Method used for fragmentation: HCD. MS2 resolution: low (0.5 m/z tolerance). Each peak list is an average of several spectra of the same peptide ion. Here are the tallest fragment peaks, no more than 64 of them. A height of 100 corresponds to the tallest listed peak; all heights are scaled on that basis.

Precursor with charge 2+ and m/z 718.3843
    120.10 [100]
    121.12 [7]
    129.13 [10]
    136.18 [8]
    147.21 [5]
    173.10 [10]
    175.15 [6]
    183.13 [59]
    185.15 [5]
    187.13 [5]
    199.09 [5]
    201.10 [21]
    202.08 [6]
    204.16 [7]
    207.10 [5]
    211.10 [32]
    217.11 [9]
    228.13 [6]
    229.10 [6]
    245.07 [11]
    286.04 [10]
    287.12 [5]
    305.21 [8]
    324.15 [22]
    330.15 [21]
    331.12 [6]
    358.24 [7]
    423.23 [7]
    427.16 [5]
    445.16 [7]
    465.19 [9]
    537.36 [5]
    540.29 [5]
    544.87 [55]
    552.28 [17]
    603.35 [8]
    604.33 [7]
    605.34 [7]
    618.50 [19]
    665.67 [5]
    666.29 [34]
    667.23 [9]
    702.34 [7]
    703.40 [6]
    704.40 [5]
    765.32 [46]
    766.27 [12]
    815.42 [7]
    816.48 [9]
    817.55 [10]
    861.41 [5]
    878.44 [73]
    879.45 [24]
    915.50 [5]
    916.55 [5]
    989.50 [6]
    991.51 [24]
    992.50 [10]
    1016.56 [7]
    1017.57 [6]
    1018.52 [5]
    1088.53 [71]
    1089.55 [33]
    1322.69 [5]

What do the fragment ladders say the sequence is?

The neutral mass is 1434.754 Da for the 2+ precursor at m/z 718.3843.

y series (read from the C-terminus; start 19.018, water plus a proton):
y1 147.21: +128.19 = K/Q
y2 204.16: +56.95 = G
y3 305.21: +101.05 = T
y ion 465.19: +159.98 = tentatively C + G, order unknown
y ion 552.28: +87.09 = S
y ion 666.29: +114.01 = N
y ion 765.32: +99.03 = V
y ion 878.44: +113.12 = L/I
y ion 991.51: +113.07 = L/I
y ion 1088.53: +97.02 = P
y ion 1322.69: +234.16 = a stretch of undetermined residues
Spacing between the final y ion and MH+: 113.07 = L/I

b series, N-terminal end first, starting from the mass of a proton (1.007):
b2 201.10: +200.09 = tentatively A + E, or C + P, or L/I + S, or T + V, order unknown
b4 445.16: +244.06 = tentatively D + E, or F + P, or L/I + M, or M(+15.99) + P, order unknown

Joining the ladders at b 201.10 and y 1322.69: 87.02 = S
Joining the ladders at b 201.10 and y 1088.53: 147.14 = F

The steps fix LSFPLLVNS[159.98 Da]TG(K/Q), where a mass stands for residues that they leave open. L = Leu or Ile.

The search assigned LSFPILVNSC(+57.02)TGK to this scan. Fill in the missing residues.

- C(+57.02): calculated 160.031, observed 159.98
Total: 1434.754 Da calculated, 1434.754 Da from the precursor.

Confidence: 0.99
Annotation: 147.21 y1; 204.16 y2; 305.21 y3; 465.19 y4; 552.28 y5; 666.29 y6; 765.32 y7; 878.44 y8; 991.51 y9; 1088.53 y10; 544.87 y10^2; 618.50 y11^2; 1322.69 y12; 201.10 b2; 445.16 b4; 129.13 y1-H2O; 187.13 y2-NH3; 861.41 y8-NH3; 183.13 b2-H2O; 330.15 b3-H2O; 427.16 b4-H2O; 540.29 b5-H2O; 173.10 a2; 120.10 imm. F; 667.23 y6+i; 766.27 y7+i; 879.45 y8+i; 992.50 y9+i; 1089.55 y10+i